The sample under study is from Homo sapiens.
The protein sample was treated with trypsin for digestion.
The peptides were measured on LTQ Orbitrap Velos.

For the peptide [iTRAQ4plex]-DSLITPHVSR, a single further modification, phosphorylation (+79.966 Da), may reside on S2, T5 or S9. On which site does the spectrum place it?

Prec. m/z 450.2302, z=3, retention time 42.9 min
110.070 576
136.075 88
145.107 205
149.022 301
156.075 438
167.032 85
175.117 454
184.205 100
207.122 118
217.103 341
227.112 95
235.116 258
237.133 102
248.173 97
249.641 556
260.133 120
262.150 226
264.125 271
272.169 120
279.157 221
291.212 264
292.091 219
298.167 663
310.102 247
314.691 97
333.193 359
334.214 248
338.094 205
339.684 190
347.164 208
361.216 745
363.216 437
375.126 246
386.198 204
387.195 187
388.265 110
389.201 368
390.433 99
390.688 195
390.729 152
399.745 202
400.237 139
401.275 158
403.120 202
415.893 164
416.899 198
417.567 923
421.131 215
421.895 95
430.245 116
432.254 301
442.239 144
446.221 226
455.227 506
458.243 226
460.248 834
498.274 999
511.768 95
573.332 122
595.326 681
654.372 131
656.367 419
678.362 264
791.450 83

T5 is the site: [iTRAQ4plex]-DSLIT[Phospho]PHVSR. With the modification on T5 there is a fit to b(2) at 347.164, b(3) at 460.248 and b(4) at 573.332; with it on S2 there is not. What is seen for y(3) at 361.216, y(4) at 498.274 and y(5) at 595.326 fits T5 and does not fit S9.

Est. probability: 99%
Matched peaks: 498.274 [y(4)]; 417.567 [p-98^3]; 460.248 [b(3)]; 361.216 [y(3)]; 595.326 [y(5)]; 298.167 [y(5)^2]; 110.070 [Imm-H]; 249.641 [y(4)^2]; 175.117 [y(1)]; 656.367 [b(5)-98]; 432.254 [a(3)]; 678.362 [y(6)-98]; 235.116 [internal-PH]; 262.150 [y(2)]; 347.164 [b(2)]; 145.107 [whole tag]; 339.684 [y(6)-98^2]; 442.239 [b(3)-18]; 573.332 [b(4)]; 260.133 [b(1)]; 207.122 [internal-PH-28]; 237.133 [internal-HV]; 791.450 [y(7)-98]